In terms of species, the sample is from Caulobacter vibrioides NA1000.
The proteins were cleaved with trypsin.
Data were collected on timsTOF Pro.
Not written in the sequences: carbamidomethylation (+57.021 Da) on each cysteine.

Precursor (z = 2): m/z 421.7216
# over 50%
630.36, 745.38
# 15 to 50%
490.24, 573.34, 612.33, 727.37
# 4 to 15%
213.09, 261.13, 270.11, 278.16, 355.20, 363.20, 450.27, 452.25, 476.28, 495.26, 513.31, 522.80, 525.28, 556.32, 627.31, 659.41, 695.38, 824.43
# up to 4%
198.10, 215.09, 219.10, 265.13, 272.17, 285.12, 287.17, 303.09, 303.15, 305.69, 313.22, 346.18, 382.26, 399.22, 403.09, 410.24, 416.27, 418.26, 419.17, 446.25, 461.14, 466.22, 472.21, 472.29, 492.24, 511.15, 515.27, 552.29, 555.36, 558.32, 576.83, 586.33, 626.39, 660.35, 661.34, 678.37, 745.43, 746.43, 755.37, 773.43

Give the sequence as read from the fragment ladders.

Precursor record: m/z 421.7216 | charge 2+ | neutral mass 841.429 Da.

We read the y series from the C-terminus, starting from water plus a proton (19.018):
y? 363.20: +344.18 = residues not identified by this step
y? 476.28: +113.08 = L/I
y? 573.34: +97.06 = P
y? 630.36: +57.02 = G
y? 745.38: +115.02 = D
Gap between the last y ion and the whole peptide (MH+): 97.06 = P

b-ion ladder, read starting at the N-terminus, from a single proton (1.007):
b2 213.09: +212.08 = tentatively D + P, order unknown
b3 270.11: +57.02 = G

These singly charged ions give only part of the sequence: PDGPL<gap 344.18>. Each L may be isoleucine.

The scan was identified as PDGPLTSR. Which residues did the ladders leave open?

The gap of 344.18 is TSR, calculated 344.181.
Its calculated mass is 841.429 Da, and the precursor gives 841.429.

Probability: 0.99
Annotated peaks:
213.09	b2
270.11	b3
287.17	y5^2
363.20	y3
476.28	y4
556.32	y5-NH3
573.34	y5
630.36	y6
727.37	y7-H2O
745.38	y7